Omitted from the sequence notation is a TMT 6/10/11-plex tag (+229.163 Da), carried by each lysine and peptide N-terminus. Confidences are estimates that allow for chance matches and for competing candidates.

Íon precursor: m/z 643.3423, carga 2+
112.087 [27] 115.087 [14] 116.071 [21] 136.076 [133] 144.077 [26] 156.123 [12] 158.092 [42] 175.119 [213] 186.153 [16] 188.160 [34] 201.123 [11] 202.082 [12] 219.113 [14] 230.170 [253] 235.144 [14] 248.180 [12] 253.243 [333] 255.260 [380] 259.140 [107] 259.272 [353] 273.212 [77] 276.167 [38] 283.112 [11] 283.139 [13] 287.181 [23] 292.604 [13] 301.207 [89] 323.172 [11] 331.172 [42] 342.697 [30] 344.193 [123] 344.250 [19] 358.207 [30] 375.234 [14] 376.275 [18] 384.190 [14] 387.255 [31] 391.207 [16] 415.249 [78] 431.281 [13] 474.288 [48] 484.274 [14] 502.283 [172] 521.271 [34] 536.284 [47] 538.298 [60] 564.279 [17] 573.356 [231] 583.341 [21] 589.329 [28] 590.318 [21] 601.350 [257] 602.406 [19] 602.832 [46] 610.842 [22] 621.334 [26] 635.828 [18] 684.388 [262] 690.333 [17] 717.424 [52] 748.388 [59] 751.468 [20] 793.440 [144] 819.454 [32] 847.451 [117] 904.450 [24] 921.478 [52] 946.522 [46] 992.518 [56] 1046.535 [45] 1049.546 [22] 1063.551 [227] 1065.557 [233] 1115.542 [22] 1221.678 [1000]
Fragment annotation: y1 +R (175.119) | y2 +T (276.167) | y3 +V (375.234) | y4 +Y (538.298) | b1 +A (301.207) | b2 +N (415.249) | b3 +S (502.283) | b4 +V (601.350) | b5 +M[+15.9949] (748.388) | y1-NH3 (158.092) | y2-NH3 (259.140) | y3-NH3 (358.207) | y4-NH3 (521.271) | y5-CH4SO (621.334) | y6-NH3++ (384.190) | y8-CH4SO (921.478) | b3-H2O (484.274) | b4-H2O (583.341) | b5-CH4SO (684.388) | b6-CH4SO (847.451) | b7-CH4SO (946.522) | a1 (273.212) | a2 (387.255) | a3 (474.288) | a4 (573.356) | R-NH3 immonium (112.087) | Y immonium (136.076) | intact tag (230.170)
Best candidate: ANSVM[+15.9949]YVTR
Posterior probability: 0.99
Molecular formula: C52[13C]4H93N14[15N]O17S
Error: +0.1 ppm
Matched intensity: 41%
Bonds covered: 8 of 8
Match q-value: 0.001
Protein's organism: Pisum sativum
Precursor neutral mass: 1284.670 Da
Residues the ladder does not order: none

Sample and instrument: The material is from Lathyrus oleraceus subsp. oleraceus. Digestion was done with trypsin. MS instrument: Q Exactive.